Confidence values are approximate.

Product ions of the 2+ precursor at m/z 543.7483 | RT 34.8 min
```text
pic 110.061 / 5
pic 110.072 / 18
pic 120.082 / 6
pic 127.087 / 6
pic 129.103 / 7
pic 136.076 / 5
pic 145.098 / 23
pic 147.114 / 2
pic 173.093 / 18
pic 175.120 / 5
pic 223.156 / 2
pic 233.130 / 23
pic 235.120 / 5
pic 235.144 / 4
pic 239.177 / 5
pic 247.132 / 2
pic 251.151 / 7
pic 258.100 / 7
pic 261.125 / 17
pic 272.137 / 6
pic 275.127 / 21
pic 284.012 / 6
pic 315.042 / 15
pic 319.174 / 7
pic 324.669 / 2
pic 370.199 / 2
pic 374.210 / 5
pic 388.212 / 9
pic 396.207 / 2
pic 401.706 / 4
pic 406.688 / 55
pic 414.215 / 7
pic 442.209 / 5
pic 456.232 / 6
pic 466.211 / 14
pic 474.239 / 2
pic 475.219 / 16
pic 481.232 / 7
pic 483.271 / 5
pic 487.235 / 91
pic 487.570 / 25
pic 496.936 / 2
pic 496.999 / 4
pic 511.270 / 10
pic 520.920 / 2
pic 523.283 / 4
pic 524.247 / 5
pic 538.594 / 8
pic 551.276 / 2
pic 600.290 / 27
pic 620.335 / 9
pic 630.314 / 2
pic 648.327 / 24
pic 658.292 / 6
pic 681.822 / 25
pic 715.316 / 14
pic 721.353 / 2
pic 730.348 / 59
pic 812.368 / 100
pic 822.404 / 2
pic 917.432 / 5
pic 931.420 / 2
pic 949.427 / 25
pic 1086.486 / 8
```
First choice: HHPGDSHSGR - confident
PTMs: none
Backbone bonds with an ion: 8 of 9
Protein match: COMM domain-containing protein 5 (COMMD5, Q9GZQ3)
Precursor neutral mass: 1085.482 Da
Order taken from the database: S8-G9
Peak annotations:
y8+	812.368
y8++	406.688
y9+	949.427
b2+	275.127
H immonium	110.072
y9++	475.219
y7+	715.316
y9-H2O++	466.211
p+	1086.486
y3+	319.174
y4+	456.232
y6+	658.292
y5++	272.137
y1+	175.120
a2+	247.132
y9-H2O+	931.420

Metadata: The sample was taken from Homo sapiens. Precursors were fragmented using HCD.